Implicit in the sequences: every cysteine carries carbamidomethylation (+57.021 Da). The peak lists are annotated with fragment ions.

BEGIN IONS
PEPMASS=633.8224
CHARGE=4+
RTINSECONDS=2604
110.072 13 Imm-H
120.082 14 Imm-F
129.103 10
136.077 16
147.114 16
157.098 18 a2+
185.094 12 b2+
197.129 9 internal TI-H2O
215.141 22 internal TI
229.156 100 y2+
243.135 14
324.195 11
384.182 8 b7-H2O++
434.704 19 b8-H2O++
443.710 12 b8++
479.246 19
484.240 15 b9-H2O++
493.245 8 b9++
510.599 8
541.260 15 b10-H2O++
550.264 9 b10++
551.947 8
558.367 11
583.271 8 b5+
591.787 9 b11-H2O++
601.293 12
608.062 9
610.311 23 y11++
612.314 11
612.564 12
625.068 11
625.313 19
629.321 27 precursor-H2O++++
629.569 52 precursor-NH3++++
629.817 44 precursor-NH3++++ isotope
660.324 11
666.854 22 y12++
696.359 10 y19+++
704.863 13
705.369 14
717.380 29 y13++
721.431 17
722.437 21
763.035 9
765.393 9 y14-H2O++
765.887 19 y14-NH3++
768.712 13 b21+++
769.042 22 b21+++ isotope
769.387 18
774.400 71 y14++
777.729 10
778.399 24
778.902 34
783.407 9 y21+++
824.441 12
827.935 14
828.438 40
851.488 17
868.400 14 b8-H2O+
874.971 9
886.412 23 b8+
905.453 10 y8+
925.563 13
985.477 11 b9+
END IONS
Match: SPFNHTTTVNTINSIHSSVHEPL
Match probability: 90%
Not ruled out: none in contention
PTMs: none
Chemical formula: C110H170N32O37
Matched intensity: 60%
Bond coverage: 10 of 22
Protein match: Leucine-rich repeat-containing protein 4C (LRRC4C, Q9HCJ2)
Residues: 603-625
Species: Homo sapiens
Residues the ladder does not order: S1-P2, F3-N4, N13-I15, H16-E21, P22-L23

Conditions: In terms of species, the sample is from Homo sapiens. Which fragmentation method? HCD.